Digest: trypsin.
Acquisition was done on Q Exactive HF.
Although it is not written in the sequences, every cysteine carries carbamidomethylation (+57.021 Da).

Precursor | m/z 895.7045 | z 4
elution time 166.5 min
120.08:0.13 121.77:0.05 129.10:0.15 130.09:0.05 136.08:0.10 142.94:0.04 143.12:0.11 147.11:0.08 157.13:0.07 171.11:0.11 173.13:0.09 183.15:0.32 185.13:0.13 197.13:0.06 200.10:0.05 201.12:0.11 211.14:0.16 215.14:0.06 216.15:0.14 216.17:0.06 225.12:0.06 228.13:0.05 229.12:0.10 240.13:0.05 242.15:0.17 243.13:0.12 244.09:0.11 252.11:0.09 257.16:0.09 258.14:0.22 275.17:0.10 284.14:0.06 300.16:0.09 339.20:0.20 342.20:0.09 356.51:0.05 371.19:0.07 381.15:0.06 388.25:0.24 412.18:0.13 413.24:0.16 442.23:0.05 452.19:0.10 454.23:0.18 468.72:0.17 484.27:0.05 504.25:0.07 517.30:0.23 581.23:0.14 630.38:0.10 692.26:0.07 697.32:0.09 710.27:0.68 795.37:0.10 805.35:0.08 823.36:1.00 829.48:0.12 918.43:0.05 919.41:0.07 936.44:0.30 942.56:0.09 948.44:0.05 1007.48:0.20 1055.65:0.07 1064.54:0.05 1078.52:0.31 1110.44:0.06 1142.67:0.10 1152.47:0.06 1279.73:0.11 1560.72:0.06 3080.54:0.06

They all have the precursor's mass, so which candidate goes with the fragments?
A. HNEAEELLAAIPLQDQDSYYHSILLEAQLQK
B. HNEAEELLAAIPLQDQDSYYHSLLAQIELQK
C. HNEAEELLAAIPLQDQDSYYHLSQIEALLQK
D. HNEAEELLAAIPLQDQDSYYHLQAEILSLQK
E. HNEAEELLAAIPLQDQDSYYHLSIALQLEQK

B - HNEAEELLAAIPLQDQDSYYHSLLAQIELQK. Matched b and y ions by option: 20 for A, 22 for B, 18 for C, 17 for D and 19 for E.

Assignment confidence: high, 99%
Assigned peaks: {"y1-H2O": 129.10, "y1-NH3": 130.09, "immonium Y": 136.08, "y1": 147.11, "internal-LA-CO": 157.13, "internal-SL-CO": 173.13, "internal-IP-CO": 183.15, "internal-LA": 185.13, "internal-AQ": 200.10, "internal-SL": 201.12, "internal-IP": 211.14, "internal-EL-CO": 215.14, "internal-EL-H2O": 225.12, "internal-LQ": 242.15, "internal-EL": 243.13, "internal-NE": 244.09, "b2": 252.11, "y2-H2O": 257.16, "y2-NH3": 258.14, "y2": 275.17, "internal-PLQ": 339.20, "internal-QIE": 371.19, "b3": 381.15, "y3": 388.25, "b7²⁺": 412.18, "internal-AQIE": 442.23, "b4": 452.19, "internal-PLQD": 454.23, "b8²⁺": 468.72, "internal-QIEL": 484.27, "b9²⁺": 504.25, "y4": 517.30, "b5": 581.23, "y5": 630.38, "b6-H2O": 692.26, "internal-PLQDQD": 697.32, "b6": 710.27, "a7": 795.37, "b7-H2O": 805.35, "b7": 823.36, "y7": 829.48, "b8-H2O": 918.43, "b8-NH3": 919.41, "b8": 936.44, "y8": 942.56, "b9": 1007.48, "y9": 1055.65, "b10": 1078.52, "y10": 1142.67, "y11": 1279.73}